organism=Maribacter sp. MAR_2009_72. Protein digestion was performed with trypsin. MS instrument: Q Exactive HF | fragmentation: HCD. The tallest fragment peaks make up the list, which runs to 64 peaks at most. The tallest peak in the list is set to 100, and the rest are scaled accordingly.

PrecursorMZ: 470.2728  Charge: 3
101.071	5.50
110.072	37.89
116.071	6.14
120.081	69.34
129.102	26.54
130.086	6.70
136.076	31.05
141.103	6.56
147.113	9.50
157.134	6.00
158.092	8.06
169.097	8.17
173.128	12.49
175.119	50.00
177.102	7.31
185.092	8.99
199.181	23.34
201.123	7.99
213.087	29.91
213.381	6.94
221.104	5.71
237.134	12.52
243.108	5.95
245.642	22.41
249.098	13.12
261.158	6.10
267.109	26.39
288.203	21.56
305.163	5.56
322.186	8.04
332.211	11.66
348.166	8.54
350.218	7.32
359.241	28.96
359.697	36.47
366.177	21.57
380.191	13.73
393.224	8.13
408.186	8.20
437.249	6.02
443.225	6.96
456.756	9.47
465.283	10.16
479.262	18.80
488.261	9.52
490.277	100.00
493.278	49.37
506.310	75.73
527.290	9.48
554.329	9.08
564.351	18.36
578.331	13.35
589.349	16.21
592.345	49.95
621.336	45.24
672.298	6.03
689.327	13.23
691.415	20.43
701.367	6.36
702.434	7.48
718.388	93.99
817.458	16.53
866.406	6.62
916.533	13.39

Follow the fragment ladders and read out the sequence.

Charge 3+ and m/z 470.2728 put the neutral mass of the precursor at 1407.797 Da.

The y ladder begins at 19.018 (water plus a proton) and is read from the C-terminus:
y1 175.119: +156.101 = R
y2 288.203: +113.084 = L/I
y3 359.241: +71.038 = A
y4 506.310: +147.069 = F
y5 621.336: +115.026 = D
y6 718.388: +97.052 = P
y7 817.458: +99.070 = V
y8 916.533: +99.075 = V
Subtracting the last y ion from MH+: 492.27 = an unassigned stretch

b-ion ladder, read starting at the N-terminus, from a single proton (1.007):
b? 493.278: +492.271 = an unassigned stretch
b? 592.345: +99.067 = V
b? 691.415: +99.070 = V

These steps get as far as <gap 492.271>VVPDFALR, leaving the gaps open. Mass does not tell L from I, so L stands for either.

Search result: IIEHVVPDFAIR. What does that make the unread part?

492.271: IIEH, 492.270 by calculation
Total: 1407.787 Da calculated, 1407.797 Da from the precursor.

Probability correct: 0.90
Fragment ions:
* 175.12 = y1
* 288.20 = y2
* 359.24 = y3
* 506.31 = y4
* 621.34 = y5
* 718.39 = y6
* 359.70 = y6 2+
* 817.46 = y7
* 916.53 = y8
* 527.29 = y9 2+
* 493.28 = b4
* 592.35 = b5
* 691.42 = b6
* 158.09 = y1-NH3
* 701.37 = y6-NH3
* 199.18 = a2
* 465.28 = a4
* 564.35 = a5
* 185.09 = internal PD-CO
* 213.09 = internal PD
* 237.13 = internal HV
* 249.10 = internal EH-H2O
* 267.11 = internal EH
* 348.17 = internal EHV-H2O
* 366.18 = internal EHV
* 380.19 = internal IEH
* 479.26 = internal IEHV
* 110.07 = Imm-H
* 120.08 = Imm-F
Likely interfering peptide: ISNQYTIVPAFR [z=3] - b2 201.12, y2 322.19, y3 393.22, b4 443.23, y4 490.28, y5 589.35, y6 702.43